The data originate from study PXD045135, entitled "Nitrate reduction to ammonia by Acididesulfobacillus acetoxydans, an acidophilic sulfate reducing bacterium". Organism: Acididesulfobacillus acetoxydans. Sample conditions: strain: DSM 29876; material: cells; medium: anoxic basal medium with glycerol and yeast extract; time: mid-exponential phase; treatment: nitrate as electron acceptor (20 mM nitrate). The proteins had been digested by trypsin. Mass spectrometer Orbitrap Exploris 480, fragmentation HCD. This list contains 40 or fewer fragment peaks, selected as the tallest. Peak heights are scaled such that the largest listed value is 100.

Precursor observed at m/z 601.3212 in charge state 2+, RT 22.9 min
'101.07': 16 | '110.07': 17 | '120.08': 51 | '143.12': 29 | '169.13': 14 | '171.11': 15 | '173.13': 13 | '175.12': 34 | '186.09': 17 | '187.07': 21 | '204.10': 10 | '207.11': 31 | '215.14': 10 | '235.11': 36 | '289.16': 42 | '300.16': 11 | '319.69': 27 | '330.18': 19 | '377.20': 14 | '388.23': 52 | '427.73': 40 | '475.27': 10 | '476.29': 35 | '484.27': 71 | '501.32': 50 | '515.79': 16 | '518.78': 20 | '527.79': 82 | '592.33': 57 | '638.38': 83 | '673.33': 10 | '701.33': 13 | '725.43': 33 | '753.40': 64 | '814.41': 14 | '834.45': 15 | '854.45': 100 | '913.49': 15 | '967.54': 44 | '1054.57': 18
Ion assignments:
175.12: y(1) +R
289.16: y(3) +GG
388.23: y(4) +V
501.32: y(5) +L
638.38: y(6) +H
319.69: y(6)++
753.40: y(7) +D
377.20: y(7)++
854.45: y(8) +T
427.73: y(8)++
967.54: y(9) +L
484.27: y(9)++
1054.57: y(10) +S
527.79: y(10)++
235.11: b(2) +FS
701.33: b(6)
814.41: b(7) +L
475.27: y(9)-H2O++
518.78: y(10)-H2O++
330.18: b(3)-H2O
207.11: a(2)
215.14: internal LT
110.07: imm H
120.08: imm F
Sequences that fit:
- FSLTDHLVGGR 99%
Mods: none; Elemental formula: C53H84N16O16; Precursor mass error: +2.3 ppm; Explained intensity: 74%; Bond coverage: 9 of 10; Protein: 3-isopropylmalate dehydratase (DEACI_0558, A0A8S0XX40); Neutral mass: 1200.628 Da